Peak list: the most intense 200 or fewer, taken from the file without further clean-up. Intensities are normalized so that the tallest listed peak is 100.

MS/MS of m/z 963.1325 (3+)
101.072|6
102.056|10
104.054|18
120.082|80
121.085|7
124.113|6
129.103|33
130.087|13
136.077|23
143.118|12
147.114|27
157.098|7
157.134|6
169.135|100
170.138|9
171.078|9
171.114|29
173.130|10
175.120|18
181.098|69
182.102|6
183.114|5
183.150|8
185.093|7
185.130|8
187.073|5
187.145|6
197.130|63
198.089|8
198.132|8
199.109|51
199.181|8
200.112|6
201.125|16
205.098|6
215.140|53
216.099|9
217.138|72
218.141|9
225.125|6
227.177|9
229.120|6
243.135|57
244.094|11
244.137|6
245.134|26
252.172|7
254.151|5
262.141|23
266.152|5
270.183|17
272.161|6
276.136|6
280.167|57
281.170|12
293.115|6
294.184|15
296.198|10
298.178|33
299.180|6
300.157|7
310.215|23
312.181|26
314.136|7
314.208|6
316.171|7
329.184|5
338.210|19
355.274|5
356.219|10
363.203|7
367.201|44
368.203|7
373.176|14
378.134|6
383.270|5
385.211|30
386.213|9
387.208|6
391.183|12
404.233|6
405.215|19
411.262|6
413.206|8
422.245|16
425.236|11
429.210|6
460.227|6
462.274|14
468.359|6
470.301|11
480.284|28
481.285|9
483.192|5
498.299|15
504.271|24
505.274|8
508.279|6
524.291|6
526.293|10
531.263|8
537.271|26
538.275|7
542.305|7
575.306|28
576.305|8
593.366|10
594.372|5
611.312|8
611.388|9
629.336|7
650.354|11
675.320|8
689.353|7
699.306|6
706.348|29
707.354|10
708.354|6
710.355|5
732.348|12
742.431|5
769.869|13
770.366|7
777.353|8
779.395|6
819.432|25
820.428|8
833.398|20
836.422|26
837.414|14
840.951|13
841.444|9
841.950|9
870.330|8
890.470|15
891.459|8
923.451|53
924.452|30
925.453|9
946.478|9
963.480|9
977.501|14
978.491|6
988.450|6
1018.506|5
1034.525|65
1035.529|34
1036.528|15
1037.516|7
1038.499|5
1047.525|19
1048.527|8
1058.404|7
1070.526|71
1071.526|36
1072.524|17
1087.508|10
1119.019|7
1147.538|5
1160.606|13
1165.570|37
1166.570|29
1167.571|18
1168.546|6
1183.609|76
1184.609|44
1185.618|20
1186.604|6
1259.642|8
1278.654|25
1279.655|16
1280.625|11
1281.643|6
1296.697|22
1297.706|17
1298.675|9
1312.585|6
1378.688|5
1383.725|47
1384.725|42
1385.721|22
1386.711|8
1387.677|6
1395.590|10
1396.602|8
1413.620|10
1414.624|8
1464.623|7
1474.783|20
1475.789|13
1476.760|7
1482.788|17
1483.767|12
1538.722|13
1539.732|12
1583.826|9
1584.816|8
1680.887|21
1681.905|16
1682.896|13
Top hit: ELLSTYGFDGDNTPVIMGSALMALEDK [near certain]
Modifications: none; Calculated monoisotopic mass: 2886.3667 Da; Mass error: +3.1 ppm; Backbone bonds with an ion: 16 of 26; Protein's organism: Candida albicans; Precursor neutral mass: 2886.376 Da
Peak assignments: a1 at 102.06; immonium M at 104.05; immonium F at 120.08; immonium F isotope at 121.09; y1-18 at 129.10; y1-17 at 130.09; immonium Y at 136.08; y1 at 147.11; internal-GSA-18 at 198.09; a2 at 215.14; internal-GSA at 216.10; b2-18 at 225.13; b2 at 243.14; b2 isotope at 244.14; internal-SAL-18 at 254.15; y2 at 262.14; internal-SAL at 272.16; internal-TPV-18 at 280.17; internal-TPV-18 isotope at 281.17; internal-LLS-18 at 296.20; internal-TPV at 298.18; internal-TPV isotope at 299.18; internal-PVI at 310.22; internal-LLS at 314.21; internal-ALM at 316.17; internal-GSAL at 329.18; b3-18 at 338.21; b3 at 356.22; y3-18 at 373.18; internal-ALMA at 387.21; y3 at 391.18; internal-TPVI at 411.26; b4-18 at 425.24; internal-YGFD at 483.19; y4 at 504.27; y4 isotope at 505.27; b5-18 at 526.29; y5 at 575.31; y5 isotope at 576.31; y6 at 706.35; y6 isotope at 707.35; y6 2nd isotope at 708.35; y7 at 819.43; y7 isotope at 820.43; y16-18^2+ at 836.42; y8 at 890.47; y9 at 977.50; y10 at 1034.53; y10 isotope at 1035.53; y10 2nd isotope at 1036.53; y11 at 1165.57; y11 isotope at 1166.57; y11 2nd isotope at 1167.57; y12 at 1278.65; y12 isotope at 1279.66; b12 at 1312.59; b13 at 1413.62; b13 isotope at 1414.62; y14 at 1474.78; y14 isotope at 1475.79

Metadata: This sample is of Candida albicans origin. Recorded for this sample: material: isolated mitochondria; extract: FASP trypsin digest. Cleaved with trypsin. Instrument: LTQ Orbitrap Elite (fragmentation by HCD).